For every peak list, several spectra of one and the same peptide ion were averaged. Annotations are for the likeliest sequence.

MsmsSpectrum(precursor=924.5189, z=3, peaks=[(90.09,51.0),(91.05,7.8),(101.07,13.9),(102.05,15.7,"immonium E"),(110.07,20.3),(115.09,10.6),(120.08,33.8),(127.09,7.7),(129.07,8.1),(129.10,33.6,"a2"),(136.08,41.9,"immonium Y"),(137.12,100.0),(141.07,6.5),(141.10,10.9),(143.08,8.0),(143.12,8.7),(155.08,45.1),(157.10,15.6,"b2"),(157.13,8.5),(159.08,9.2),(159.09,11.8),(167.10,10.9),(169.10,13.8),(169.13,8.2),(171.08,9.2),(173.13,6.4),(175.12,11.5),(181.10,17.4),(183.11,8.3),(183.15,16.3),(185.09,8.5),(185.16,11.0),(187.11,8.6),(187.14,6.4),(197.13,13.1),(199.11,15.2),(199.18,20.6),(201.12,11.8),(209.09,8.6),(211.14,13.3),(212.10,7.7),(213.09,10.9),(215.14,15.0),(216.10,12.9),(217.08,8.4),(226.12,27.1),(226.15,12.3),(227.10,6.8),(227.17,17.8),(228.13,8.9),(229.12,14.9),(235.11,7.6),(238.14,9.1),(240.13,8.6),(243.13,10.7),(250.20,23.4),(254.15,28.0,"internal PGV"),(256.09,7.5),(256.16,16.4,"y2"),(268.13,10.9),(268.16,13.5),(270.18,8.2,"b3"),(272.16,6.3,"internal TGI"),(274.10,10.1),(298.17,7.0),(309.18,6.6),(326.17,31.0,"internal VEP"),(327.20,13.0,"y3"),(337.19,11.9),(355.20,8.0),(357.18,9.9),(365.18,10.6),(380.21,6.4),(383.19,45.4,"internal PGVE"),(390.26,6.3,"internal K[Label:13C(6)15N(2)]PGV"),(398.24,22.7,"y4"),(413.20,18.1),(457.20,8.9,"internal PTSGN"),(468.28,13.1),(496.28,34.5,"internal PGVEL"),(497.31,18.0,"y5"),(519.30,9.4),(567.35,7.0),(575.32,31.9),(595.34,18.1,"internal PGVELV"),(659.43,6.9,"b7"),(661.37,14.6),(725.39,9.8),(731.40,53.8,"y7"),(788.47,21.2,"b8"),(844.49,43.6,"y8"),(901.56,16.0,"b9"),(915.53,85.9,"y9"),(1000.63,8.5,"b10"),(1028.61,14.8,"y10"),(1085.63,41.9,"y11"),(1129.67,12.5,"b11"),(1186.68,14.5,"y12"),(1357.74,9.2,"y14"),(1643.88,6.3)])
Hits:
1) GVLK[Label:13C(6)15N(2)]PGVELVEPTSGNTGIALAYVAAAR[Label:13C(6)15N(4)] | 99%
Molecular formula: C111[13C]12H205N27[15N]6O38
Monoisotopic mass: 2770.5348 Da
Intensity explained: 41%
Source protein: Cysteine synthase A (cysK, P0ABK5)
Organism: Escherichia coli
Order not shown by the fragments: G1-V2, K4-V7, P12-S14, G15-N16, A22-Y23, A27-R28

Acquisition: Origin (species): Escherichia coli. Precursors were fragmented using HCD.